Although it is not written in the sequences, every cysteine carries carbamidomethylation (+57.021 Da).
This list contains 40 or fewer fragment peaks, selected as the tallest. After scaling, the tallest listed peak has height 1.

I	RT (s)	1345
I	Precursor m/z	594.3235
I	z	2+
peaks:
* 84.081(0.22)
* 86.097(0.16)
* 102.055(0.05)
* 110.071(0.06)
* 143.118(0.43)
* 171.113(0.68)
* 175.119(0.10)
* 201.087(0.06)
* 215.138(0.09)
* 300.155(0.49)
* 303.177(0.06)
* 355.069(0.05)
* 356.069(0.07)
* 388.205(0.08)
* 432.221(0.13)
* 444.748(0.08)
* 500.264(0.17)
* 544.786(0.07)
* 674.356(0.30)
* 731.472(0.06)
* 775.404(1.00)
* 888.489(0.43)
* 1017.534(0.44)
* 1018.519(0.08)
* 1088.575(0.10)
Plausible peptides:
1. VAEITK(+114.04)EQR [confident]
Modified residues: a diglycine remnant of ubiquitin on K6
Chemical formula: C49H86N16O18
Error: +1.6 ppm
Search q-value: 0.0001
Protein match: DISP complex protein LRCH3 (Lrch3, Q8BVU0)
Location: 339-347
Protein's organism: Mus musculus
Neutral mass: 1186.632 Da
Residues whose order the peaks leave open: none
What each peak is: 86.097 [imm(L/I)] | 102.055 [imm(E)] | 143.118 [a2+] | 171.113 [b2+] | 175.119 [y1+] | 201.087 [int AE] | 215.138 [int IT] | 300.155 [b3+] | 303.177 [y2+] | 388.205 [y5++] | 432.221 [y3+] | 444.748 [y6++] | 500.264 [y7-H2O++] | 544.786 [y8++] | 674.356 [y4+] | 775.404 [y5+] | 888.489 [y6+] | 1017.534 [y7+] | 1088.575 [y8+]

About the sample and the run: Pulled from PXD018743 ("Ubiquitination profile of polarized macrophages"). The biological source of the sample is Mus musculus. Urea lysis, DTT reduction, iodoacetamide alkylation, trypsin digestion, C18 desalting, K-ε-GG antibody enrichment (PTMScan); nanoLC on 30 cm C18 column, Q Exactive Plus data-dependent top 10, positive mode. Recorded for this sample: material: macrophages; treatment: interleukin-4; extract: K-ε-GG ubiquitin remnant peptide enrichment. The digestion used trypsin. Ions fragmented via HCD.